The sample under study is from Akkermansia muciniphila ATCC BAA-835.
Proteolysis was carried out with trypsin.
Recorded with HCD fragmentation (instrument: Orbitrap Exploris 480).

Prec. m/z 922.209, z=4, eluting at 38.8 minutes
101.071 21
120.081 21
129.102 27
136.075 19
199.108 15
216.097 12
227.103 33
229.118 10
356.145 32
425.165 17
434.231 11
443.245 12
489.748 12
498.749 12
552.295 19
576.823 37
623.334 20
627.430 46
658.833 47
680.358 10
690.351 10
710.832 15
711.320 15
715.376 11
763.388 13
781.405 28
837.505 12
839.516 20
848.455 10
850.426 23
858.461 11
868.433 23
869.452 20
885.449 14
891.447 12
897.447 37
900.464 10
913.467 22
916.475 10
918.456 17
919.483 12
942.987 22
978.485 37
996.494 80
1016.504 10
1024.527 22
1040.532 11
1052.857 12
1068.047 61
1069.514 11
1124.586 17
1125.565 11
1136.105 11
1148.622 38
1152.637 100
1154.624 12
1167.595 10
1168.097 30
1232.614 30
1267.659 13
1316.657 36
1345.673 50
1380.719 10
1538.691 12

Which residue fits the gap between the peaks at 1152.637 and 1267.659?
Taking the difference yields 115.022, in agreement with aspartate (D), residue mass 115.027.

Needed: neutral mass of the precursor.
Neutral mass: 3684.807 Da; formula: (m/z − 1.00728) × 4.

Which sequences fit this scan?
1. LGMHLAGTSQPEESISYFDEILDPSEPDPVRKK | 0.99

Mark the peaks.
{"1152.637": "y10", "996.494": "b10", "1068.047": "y18++", "1345.673": "y23++", "627.430": "y5", "576.823": "y10++", "978.485": "b10-H2O", "897.447": "y23+++", "227.103": "PE internal", "356.145": "PEE internal", "1168.097": "y20++", "1232.614": "y21++", "781.405": "b8", "129.102": "y1-H2O", "850.426": "b9-H2O", "868.433": "b9", "1024.527": "y17++", "942.987": "y16++", "101.071": "imm. Q", "120.081": "imm. F", "869.452": "y15++", "839.516": "y7", "623.334": "b6", "136.075": "imm. Y", "552.295": "b5", "1124.586": "y19++", "710.832": "b14-H2O++", "199.108": "PE-CO internal", "711.320": "b14-NH3++", "1267.659": "y11", "763.388": "b8-H2O", "489.748": "b10-H2O++", "216.097": "SQ internal", "498.749": "b10++", "229.118": "LD internal", "680.358": "b7"}

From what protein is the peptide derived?
Tetratricopeptide TPR_2 repeat protein (Amuc_0544, B2UP12), residues 819 to 851.

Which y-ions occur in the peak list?
y5, y7, y10, y11, y15, y16, y17, y18, y19, y20, y21 and y23.